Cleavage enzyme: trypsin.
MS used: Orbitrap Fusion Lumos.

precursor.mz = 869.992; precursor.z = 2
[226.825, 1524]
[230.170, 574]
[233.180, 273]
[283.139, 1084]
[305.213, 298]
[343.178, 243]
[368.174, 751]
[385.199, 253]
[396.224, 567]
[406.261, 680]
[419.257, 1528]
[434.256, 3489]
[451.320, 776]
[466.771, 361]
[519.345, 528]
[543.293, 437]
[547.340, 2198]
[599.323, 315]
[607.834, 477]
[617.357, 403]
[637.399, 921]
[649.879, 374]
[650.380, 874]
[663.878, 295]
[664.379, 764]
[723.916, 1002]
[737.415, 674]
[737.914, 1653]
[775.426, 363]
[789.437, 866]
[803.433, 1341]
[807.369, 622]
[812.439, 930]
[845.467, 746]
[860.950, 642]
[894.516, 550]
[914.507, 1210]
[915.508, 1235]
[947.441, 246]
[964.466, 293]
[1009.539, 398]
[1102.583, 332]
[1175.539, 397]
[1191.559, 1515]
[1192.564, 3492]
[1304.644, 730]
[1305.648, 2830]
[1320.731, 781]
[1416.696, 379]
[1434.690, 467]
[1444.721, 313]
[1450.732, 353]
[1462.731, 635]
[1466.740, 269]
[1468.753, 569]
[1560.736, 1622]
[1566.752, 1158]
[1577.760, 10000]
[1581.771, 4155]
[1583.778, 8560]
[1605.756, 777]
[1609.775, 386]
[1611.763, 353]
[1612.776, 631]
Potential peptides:
1) (+304.21)-NPTIDAWWK(+304.21) (confidence 90%)
Elemental formula: C70[13C]14H125N15[15N]4O20; Theoretical neutral mass: 1737.9699 Da; Explained intensity: 9%; Backbone bonds with an ion: 6 of 8; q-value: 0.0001; Observed mass: 1737.969 Da; Residues the ladder does not order: P2-T3, A6-W7
Peak identities:
305.213 cleaved tag
419.257 b1
451.320 y1
617.357 b3
637.399 y2
845.467 b5
894.516 y4
1009.539 y5
1102.583 b7
1320.731 y8